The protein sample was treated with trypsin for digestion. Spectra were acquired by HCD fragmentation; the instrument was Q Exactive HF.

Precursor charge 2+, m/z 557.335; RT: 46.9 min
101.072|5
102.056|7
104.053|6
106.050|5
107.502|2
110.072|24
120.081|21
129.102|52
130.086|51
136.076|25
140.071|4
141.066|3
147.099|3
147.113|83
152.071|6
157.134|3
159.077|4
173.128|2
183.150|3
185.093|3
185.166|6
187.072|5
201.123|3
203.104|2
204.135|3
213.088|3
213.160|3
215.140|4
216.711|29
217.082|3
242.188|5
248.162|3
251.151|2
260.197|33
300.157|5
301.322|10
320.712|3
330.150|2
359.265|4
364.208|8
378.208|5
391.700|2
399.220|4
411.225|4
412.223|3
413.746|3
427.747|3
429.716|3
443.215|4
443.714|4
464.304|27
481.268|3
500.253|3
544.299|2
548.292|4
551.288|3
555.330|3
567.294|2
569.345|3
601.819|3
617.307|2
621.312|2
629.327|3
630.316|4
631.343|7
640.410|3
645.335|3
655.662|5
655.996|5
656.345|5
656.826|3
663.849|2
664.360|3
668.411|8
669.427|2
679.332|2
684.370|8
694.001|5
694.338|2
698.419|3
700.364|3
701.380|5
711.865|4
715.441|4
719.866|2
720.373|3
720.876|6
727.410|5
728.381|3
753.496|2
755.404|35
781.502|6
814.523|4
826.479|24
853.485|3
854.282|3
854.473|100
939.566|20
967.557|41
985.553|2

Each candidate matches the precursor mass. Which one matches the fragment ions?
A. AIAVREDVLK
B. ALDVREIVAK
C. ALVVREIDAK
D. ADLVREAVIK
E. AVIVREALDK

D, that is, ADLVREAVIK. Series b and y, matched ions: 8 for A, 8 for B, 4 for C, 16 for D and 3 for E.

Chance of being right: 0.99
Fragment annotation: 102.056 (Imm-E), 129.102 (y1-H2O), 130.086 (y1-NH3), 147.113 (y1), 159.077 (a2), 185.166 (internal-LV-CO), 187.072 (b2), 213.160 (internal-LV), 242.188 (y2-H2O), 260.197 (y2), 300.157 (b3), 359.265 (y3), 378.208 (b7^2), 399.220 (b4), 427.747 (b8^2), 464.304 (y8^2), 555.330 (b5), 684.370 (b6), 698.419 (y6-NH3), 715.441 (y6), 727.410 (a7), 755.404 (b7), 814.523 (y7), 826.479 (a8), 854.473 (b8), 939.566 (a9), 967.557 (b9)